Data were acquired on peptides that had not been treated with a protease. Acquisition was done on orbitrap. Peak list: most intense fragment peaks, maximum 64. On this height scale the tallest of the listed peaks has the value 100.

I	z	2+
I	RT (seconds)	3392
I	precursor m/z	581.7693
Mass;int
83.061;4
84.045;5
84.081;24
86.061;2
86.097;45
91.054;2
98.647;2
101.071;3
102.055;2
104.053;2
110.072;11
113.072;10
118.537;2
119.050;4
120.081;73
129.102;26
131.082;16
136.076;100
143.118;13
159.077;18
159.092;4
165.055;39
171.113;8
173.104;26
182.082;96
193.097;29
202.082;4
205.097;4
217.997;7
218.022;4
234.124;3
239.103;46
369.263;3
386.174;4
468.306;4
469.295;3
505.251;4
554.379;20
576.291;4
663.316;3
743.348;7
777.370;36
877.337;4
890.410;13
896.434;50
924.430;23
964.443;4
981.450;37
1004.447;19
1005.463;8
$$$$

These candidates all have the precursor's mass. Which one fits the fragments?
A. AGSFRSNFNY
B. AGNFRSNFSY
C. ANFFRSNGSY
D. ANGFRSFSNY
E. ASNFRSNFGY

E (ASNFRSNFGY).

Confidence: secure
Explained peaks:
182.082 → y1
239.103 → y2
386.174 → y3
743.348 → y6
890.410 → y7
1004.447 → y8
159.077 → b2
576.291 → b5
663.316 → b6
777.370 → b7
924.430 → b8
981.450 → b9
964.443 → b9-NH3
131.082 → a2
896.434 → a8
202.082 → SN internal
205.097 → FG internal
505.251 → SNFR internal
120.081 → imm(F)
136.076 → imm(Y)